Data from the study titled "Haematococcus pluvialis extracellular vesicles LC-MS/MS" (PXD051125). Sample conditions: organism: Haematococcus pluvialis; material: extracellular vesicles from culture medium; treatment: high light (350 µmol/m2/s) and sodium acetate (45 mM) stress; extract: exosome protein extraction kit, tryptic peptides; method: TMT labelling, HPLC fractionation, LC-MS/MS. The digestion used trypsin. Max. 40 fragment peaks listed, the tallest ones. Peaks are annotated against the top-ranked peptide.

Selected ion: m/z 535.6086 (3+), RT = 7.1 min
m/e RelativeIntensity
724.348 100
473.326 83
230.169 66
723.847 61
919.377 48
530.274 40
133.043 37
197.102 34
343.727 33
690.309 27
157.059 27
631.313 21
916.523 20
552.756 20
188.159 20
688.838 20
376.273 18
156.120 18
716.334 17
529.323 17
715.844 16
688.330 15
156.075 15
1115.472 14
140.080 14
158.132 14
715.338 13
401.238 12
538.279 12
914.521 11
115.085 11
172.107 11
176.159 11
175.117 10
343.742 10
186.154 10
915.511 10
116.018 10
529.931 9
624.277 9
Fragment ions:
mz,ion
376.273,y1 +K(+229.16)
473.326,y2 +P
343.727,y4(2+) +GR
915.511,y6 +ND
538.279,y7(2+) +C(+57.02)
631.313,y9(2+) +GE
401.238,b2 +(+229.16)-NG
530.274,b3 +E
690.309,b4 +C(+57.02)
919.377,b6 +ND
1115.472,b8-17
529.931,precursor-17(3+)
133.043,immonium C(cam)
230.169,whole tag
Candidate sequences:
#1 (+229.16)-NGEC(+57.02)NDGRPK(+229.16) [confident, 99%]
Bonds covered: 7 of 9
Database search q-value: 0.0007